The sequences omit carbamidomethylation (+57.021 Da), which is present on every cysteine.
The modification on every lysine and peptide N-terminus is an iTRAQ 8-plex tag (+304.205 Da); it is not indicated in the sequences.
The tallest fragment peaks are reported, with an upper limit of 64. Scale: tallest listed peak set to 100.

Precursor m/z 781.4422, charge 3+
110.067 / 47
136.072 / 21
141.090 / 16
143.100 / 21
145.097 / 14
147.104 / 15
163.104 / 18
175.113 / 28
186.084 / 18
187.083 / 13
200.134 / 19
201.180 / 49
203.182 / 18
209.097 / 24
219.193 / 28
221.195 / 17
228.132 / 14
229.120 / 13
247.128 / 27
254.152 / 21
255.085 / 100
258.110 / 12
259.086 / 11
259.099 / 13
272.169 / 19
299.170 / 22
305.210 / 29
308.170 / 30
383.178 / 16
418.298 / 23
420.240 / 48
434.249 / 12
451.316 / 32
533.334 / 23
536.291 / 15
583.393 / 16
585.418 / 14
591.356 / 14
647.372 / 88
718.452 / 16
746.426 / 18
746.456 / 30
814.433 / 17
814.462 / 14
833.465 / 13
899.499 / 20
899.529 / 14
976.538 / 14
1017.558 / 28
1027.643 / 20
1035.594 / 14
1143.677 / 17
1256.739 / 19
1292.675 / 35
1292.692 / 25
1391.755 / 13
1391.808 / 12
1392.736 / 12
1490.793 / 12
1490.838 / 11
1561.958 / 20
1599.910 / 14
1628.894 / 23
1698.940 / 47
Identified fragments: y2 +LD 247.128 | b1 +D 420.240 | b2 +L 533.334 | b4 +GG 647.372 | b5 +V 746.426 | b6 +S 833.465 | b10 1292.675 | b11 +V 1391.755 | b12 +V 1490.793 | b13^2 +H 814.433 | b15^2 +AV 899.499 | y2-H2O 229.120 | b8-H2O 1017.558 | internal LGG 228.132 | internal IAN 299.170 | internal VHA 308.170
Interpretation: DLGGVSTTQEVVHAVIANLD
Reliability: very high, 99%
Other candidates: none found
Calculated mass: 2341.2432 Da
Matched intensity: 29%
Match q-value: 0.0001

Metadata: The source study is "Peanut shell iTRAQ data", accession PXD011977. The sample was obtained from Arachis hypogaea. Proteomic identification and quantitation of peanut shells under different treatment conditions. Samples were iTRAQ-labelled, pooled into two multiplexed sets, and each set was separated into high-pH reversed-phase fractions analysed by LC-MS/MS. The sample: run type: fraction series; material: shell; extract: high-pH reversed-phase peptide fraction; itraq channels: mixed treatment conditions. The protein sample was treated with trypsin for digestion. Which instrument? TripleTOF 5600.